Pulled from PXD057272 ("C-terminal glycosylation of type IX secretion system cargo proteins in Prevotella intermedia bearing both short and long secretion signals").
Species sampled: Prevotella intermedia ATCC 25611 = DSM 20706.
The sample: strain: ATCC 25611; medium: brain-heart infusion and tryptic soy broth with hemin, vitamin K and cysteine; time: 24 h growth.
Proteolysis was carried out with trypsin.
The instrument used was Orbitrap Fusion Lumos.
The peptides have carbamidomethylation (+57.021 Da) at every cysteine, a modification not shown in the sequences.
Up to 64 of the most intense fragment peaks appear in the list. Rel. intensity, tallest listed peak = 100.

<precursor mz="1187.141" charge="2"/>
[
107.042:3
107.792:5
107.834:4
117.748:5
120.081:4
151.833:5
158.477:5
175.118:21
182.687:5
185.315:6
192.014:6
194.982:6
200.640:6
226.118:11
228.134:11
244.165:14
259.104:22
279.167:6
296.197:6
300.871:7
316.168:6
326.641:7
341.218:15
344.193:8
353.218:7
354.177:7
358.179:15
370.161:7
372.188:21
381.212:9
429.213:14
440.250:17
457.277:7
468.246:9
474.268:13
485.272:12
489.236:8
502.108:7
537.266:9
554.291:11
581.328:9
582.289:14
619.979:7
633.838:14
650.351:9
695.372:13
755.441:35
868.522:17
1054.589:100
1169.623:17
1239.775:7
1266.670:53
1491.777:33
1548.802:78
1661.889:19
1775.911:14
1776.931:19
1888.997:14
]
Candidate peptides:
#1 GSNLLLNIGPQPN[Deamidated]GELPALALDR (99%)
Modified residues: deamidation on N13; Formula: C104H173N29O34; Calculated mass: 2372.2700 Da; Share of listed intensity explained: 68%; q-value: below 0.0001; Residues the ladder does not order: G1-N3, L6-N7, P10-Q11, G14-E15, P17-L19, A20-D22
Annotated peaks:
[
107.042:3 unassigned
107.792:5 unassigned
107.834:4 unassigned
117.748:5 unassigned
120.081:4 unassigned
151.833:5 unassigned
158.477:5 unassigned
175.118:21 y1
182.687:5 unassigned
185.315:6 unassigned
192.014:6 unassigned
194.982:6 unassigned
200.640:6 unassigned
226.118:11 PQ internal
228.134:11 NL internal
244.165:14 unassigned
259.104:22 b3
279.167:6 unassigned
296.197:6 unassigned
300.871:7 unassigned
316.168:6 unassigned
326.641:7 unassigned
341.218:15 NLL internal
344.193:8 a4
353.218:7 PALA internal
354.177:7 b4-H2O
358.179:15 unassigned
370.161:7 unassigned
372.188:21 b4
381.212:9 unassigned
429.213:14 unassigned
440.250:17 unassigned
457.277:7 a5
468.246:9 b5-NH3
474.268:13 y4
485.272:12 b5
489.236:8 unassigned
502.108:7 unassigned
537.266:9 unassigned
554.291:11 unassigned
581.328:9 b6-NH3
582.289:14 unassigned
619.979:7 unassigned
633.838:14 y12²⁺
650.351:9 unassigned
695.372:13 b7-NH3
755.441:35 y7
868.522:17 y8
1054.589:100 y10
1169.623:17 y11
1239.775:7 unassigned
1266.670:53 y12
1491.777:33 y14
1548.802:78 y15
1661.889:19 y16
1775.911:14 unassigned
1776.931:19 unassigned
1888.997:14 y18
]